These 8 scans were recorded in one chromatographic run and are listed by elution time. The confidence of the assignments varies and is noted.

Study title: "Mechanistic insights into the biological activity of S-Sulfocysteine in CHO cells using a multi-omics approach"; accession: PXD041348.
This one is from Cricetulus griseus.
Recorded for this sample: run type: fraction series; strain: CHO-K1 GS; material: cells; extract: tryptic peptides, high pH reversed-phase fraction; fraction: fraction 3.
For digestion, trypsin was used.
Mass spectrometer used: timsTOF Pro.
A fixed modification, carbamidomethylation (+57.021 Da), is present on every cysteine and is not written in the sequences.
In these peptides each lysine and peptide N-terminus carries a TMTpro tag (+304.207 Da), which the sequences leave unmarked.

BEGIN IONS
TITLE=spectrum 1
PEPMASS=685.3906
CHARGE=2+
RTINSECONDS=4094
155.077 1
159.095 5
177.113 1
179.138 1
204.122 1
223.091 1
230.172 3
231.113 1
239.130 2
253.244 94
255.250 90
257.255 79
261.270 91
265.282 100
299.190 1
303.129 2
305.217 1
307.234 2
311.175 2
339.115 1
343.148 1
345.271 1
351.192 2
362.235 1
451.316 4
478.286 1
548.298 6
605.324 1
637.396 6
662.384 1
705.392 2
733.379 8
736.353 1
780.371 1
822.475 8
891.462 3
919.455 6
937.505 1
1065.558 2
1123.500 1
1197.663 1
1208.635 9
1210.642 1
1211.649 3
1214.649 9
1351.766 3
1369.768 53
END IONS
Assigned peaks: 451.316 is y1; 637.396 is y2; 822.475 is y4; 937.505 is y5; 362.235 is b1; 548.298 is b3; 605.324 is b4; 733.379 is b5; 919.455 is b6; 891.462 is a6; 1369.768 is precursor
Suggested sequence: GADGQWK 85%
Explained intensity: 16%; Termini: one end was not made by the enzyme

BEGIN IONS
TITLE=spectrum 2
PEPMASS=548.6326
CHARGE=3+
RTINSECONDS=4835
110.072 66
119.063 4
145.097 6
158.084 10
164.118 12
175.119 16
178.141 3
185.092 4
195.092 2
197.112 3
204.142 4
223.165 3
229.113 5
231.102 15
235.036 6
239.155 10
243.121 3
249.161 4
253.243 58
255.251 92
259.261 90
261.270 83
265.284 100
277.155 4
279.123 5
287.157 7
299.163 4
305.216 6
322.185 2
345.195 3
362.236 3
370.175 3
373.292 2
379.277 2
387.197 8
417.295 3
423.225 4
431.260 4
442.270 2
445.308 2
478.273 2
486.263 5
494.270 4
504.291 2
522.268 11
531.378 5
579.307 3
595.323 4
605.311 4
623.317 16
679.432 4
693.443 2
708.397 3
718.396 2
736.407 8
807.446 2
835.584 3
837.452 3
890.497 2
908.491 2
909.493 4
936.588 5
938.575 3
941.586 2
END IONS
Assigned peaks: 175.119 is y1; 387.197 is y3; 486.263 is y4; 807.446 is y7; 362.236 is b1; 522.268 is b2; 623.317 is b3; 736.407 is b4; 837.452 is b5; 908.491 is b6; 370.175 is y3-NH3; 890.497 is y8-H2O; 605.311 is b3-H2O; 718.396 is b4-H2O; 494.270 is a2; 595.323 is a3; 322.185 is internal ALH; 110.072 is Imm-H; 305.216 is cleaved tag
Suggested sequence: GCTITALHVPDR 90%
Explained intensity: 22%; Protein match: Aldose 1-epimerase (Galm, G3HSZ6); Species: Cricetulus griseus; Termini: one end was not made by the enzyme

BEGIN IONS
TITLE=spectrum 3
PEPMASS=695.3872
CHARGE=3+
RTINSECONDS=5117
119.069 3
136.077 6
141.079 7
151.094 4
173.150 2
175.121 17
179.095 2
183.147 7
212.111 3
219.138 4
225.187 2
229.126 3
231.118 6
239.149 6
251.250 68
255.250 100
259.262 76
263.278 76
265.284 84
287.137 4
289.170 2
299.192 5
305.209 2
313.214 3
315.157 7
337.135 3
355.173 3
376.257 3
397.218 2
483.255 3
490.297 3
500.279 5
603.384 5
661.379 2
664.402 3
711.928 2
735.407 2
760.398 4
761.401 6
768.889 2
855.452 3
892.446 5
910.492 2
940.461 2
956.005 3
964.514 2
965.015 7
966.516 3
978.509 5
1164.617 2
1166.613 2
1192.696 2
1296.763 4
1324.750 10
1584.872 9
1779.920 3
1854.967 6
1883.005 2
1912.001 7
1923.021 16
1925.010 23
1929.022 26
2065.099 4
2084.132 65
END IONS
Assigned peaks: 175.121 is y1; 500.279 is y4; 760.398 is y6; 1192.696 is y7; 661.379 is y8++; 376.257 is b1; 490.297 is b2; 603.384 is b3; 892.446 is b5; 1324.750 is b6; 1584.872 is b8; 483.255 is y4-NH3; 1296.763 is a6; 136.077 is Imm-Y
Suggested sequence: ANLCEKPYPIDR 90%
Explained intensity: 10%; Protein match: Legumain (Lgmn, G3I1H5); Species: Cricetulus griseus; Termini: one end was not made by the enzyme

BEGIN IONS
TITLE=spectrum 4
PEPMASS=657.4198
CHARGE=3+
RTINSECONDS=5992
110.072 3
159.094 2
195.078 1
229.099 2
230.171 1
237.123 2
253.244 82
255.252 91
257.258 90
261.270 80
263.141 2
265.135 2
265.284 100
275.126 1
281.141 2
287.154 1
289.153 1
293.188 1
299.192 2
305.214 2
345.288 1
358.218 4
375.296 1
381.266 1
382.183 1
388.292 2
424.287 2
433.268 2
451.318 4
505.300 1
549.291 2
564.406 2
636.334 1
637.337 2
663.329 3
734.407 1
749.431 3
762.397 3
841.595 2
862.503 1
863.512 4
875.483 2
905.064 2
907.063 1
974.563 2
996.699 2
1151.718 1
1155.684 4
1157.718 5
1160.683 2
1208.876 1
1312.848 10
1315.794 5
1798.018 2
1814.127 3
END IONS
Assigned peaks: 451.318 is y1; 996.699 is y3; 1208.876 is y5; 549.291 is b2; 663.329 is b3; 762.397 is b4; 875.483 is b5; 974.563 is b6; 734.407 is a4; 305.214 is cleaved tag
Suggested sequence: EDNVLVLKK 70%

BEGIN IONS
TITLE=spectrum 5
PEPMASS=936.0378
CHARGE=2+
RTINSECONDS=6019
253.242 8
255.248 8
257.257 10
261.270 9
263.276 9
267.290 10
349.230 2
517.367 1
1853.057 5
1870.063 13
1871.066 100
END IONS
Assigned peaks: 517.367 is b2; 1871.066 is precursor
Suggested sequence: IVGIQSPDQQAALAR 60%

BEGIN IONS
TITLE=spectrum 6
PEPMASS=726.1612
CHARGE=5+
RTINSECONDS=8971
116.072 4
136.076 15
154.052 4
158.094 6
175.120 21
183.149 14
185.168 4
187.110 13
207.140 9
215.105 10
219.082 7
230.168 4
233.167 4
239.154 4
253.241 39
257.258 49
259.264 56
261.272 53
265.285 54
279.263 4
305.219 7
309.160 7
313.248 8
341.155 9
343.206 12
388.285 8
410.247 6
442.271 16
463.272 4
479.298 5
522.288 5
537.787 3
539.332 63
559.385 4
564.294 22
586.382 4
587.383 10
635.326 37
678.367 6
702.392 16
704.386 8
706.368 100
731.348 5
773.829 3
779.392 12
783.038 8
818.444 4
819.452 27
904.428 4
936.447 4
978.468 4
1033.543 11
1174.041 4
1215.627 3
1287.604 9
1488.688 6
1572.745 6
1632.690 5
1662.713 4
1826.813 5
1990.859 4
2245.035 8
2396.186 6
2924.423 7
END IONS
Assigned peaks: 175.120 is y1; 442.271 is y4; 539.332 is y5; 702.392 is y6; 783.038 is y18+++; 564.294 is b3; 635.326 is b4; 706.368 is b5; 819.452 is b6; 1033.543 is b8; 158.094 is y1-NH3; 1287.604 is y20-NH3++; 587.383 is internal GKP; 136.076 is Imm-Y
Suggested sequence: SGDAAIVDMLSGKPM(ox)CVESFSDYPPLGR as its M+3 isotope 50%; else SGDAAIVDM(ox)LSGKPMCVESFSDYPPLGR as its M+3 isotope 35%
Protein match: Elongation factor 1-alpha 1 (LOC100756289, A0A9J7H994); Species: Cricetulus griseus

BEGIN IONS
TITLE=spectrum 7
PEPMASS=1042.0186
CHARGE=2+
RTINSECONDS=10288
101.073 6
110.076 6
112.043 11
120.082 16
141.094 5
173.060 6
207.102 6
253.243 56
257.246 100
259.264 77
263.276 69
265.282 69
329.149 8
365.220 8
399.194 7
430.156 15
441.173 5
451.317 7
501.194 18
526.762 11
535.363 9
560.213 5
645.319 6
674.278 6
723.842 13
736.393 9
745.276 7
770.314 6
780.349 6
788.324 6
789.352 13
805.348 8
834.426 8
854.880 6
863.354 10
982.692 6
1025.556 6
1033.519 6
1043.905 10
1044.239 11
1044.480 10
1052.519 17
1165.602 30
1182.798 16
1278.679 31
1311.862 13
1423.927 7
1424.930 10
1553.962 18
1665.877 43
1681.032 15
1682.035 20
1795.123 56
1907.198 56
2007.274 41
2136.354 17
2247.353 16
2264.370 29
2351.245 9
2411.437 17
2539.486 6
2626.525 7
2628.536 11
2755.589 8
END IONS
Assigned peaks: 645.319 is y6; 805.348 is y7; 736.393 is b4; 1052.519 is b7; 1165.602 is b8; 1278.679 is b9; 788.324 is y7-NH3
Suggested sequence: AISCMGQIICNLGDNL 85%
Explained intensity: 9%; Termini: one end was not made by the enzyme

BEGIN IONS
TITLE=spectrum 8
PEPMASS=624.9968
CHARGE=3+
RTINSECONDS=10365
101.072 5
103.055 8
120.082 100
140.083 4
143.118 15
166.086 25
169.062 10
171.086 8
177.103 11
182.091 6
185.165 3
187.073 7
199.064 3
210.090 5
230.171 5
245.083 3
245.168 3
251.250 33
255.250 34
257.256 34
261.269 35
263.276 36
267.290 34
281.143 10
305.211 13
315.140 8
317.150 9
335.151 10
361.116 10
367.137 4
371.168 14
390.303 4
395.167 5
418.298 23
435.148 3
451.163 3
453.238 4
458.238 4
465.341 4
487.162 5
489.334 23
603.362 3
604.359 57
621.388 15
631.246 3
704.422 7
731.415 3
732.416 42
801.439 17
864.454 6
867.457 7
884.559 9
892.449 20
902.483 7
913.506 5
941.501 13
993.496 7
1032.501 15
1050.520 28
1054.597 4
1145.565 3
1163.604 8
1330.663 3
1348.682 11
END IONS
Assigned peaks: 166.086 is y1; 418.298 is b1; 489.334 is b2; 604.359 is b3; 732.416 is b4; 892.449 is b5; 993.496 is b6; 1050.520 is b7; 1163.604 is b8; 1348.682 is b10; 1032.501 is b7-H2O; 1330.663 is b10-H2O; 390.303 is a1; 704.422 is a4; 864.454 is a5; 101.072 is Imm-Q; 120.082 is Imm-F; 305.211 is cleaved tag
Suggested sequence: LADQCTGLQGFLVF 99%
Explained intensity: 45%; Termini: one end was not made by the enzyme